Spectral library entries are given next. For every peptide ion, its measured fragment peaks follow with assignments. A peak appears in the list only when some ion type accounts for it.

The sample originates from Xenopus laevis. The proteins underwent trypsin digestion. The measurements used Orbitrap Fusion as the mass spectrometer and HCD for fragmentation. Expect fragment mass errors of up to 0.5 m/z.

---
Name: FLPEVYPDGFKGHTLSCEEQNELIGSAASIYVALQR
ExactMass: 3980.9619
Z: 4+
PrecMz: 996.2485
data:
  - [136.1, 16, "imm(Y)"]
  - [175.1, 15, "y1+"]
  - [233.1, 44, "a2+"]
  - [261.1, 25, "b2+"]
  - [303.2, 10, "y2+"]
  - [416.3, 26, "y3+"]
  - [487.2, 39, "y4+ or b4+"]
  - [586.2, 35, "b5+ or y5+"]
  - [749.3, 100, "y6+ or b6+"]
  - [862.5, 26, "y7+"]
  - [863.5, 17, "y7+ M+1"]
  - [949.4, 60, "y8+"]
  - [950.5, 41, "y8+ M+1"]
  - [961.4, 16, "b8+"]
  - [1020.5, 60, "y9+"]
  - [1021.5, 42, "y9+ M+1"]
  - [1178.6, 27, "y11+"]
  - [1179.7, 23, "y11+ M+1"]
  - [1235.5, 72, "y12+"]
  - [1236.5, 54, "y12+ M+1"]
  - [1261.2, 27, "b22++"]
  - [1317.8, 17, "b23++"]
  - [1348.8, 12, "y13+"]
  - [1552.5, 7, "b29-NH3++"]
Confidence: very strong

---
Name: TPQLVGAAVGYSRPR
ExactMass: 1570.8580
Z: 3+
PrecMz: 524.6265
data:
  - [171.1, 33, "a2+"]
  - [199.2, 30, "b2+"]
  - [327.2, 12, "b3+"]
  - [517.3, 81, "y10++"]
  - [529.6, 37, "b11++"]
  - [566.9, 94, "y11++"]
  - [623.3, 100, "y12++"]
  - [678.5, 26, "y5+"]
  - [687.4, 88, "y13++"]
  - [735.6, 25, "y6+"]
  - [736.4, 22, "y14++"]
  - [1132.5, 3, "y11+"]
Confidence: very strong

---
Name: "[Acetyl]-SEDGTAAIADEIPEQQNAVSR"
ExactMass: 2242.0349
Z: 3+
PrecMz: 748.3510
data:
  - [244.2, 7, "y2-H2O+"]
  - [245.1, 7, "y2-NH3+"]
  - [374.2, 7, "b3+"]
  - [431.1, 7, "b4+"]
  - [514.4, 46, "y9++"]
  - [571.3, 9, "y10++"]
  - [656.2, 10, "b7-H2O+ or y6-H2O+"]
  - [674.1, 23, "b7+"]
  - [787.3, 8, "b8+"]
  - [802.3, 13, "y7+"]
  - [931.3, 8, "y8+"]
  - [1028.4, 100, "y9+"]
  - [1029.3, 45, "y9+ M+1"]
  - [1141.6, 9, "y10+"]
  - [1456.6, 6, "y13+"]
Confidence: very strong

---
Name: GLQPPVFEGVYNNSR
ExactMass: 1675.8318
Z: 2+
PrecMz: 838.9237
data:
  - [136.1, 4, "imm(Y)"]
  - [143.1, 7, "a2+"]
  - [171.0, 7, "b2+"]
  - [244.1, 4, "y2-H2O+"]
  - [299.2, 4, "b3+"]
  - [653.2, 3, "y5+"]
  - [690.0, 100, "y12++"]
  - [809.3, 8, "y7+"]
  - [938.3, 6, "y8+"]
  - [939.3, 3, "y8+ M+1"]
  - [1085.3, 10, "y9+"]
  - [1086.3, 8, "y9+ M+1"]
  - [1184.5, 3, "y10+"]
  - [1281.5, 11, "y11+"]
  - [1282.6, 10, "y11+ M+1"]
  - [1378.6, 25, "y12+"]
  - [1379.5, 22, "y12+ M+1"]
Confidence: very strong

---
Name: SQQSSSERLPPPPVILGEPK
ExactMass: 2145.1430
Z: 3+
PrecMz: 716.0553
data:
  - [129.1, 46, "y1-H2O+"]
  - [147.2, 19, "y1+"]
  - [199.2, 23, "b2-NH3+"]
  - [216.1, 83, "b2+"]
  - [226.2, 13, "y2-H2O+"]
  - [227.2, 19, "y2-NH3+"]
  - [244.1, 100, "y2+"]
  - [327.1, 14, "b3-NH3+"]
  - [344.2, 11, "b3+"]
  - [373.2, 13, "y3+"]
  - [430.2, 17, "y4+"]
  - [550.8, 18, "b10++"]
  - [599.4, 24, "b11++"]
  - [601.8, 19, "y17+++"]
  - [644.6, 40, "y18+++"]
  - [707.4, 25, "y13++"]
  - [852.5, 40, "y8+"]
  - [949.6, 55, "y9+"]
  - [950.5, 40, "y9+ M+1"]
  - [965.9, 28, "y18++"]
  - [1003.5, 32, "b9+"]
  - [1004.4, 22, "b9+ M+1"]
  - [1046.6, 25, "y10+"]
  - [1143.6, 29, "y11+"]
  - [1144.6, 26, "y11+ M+1"]
Confidence: very strong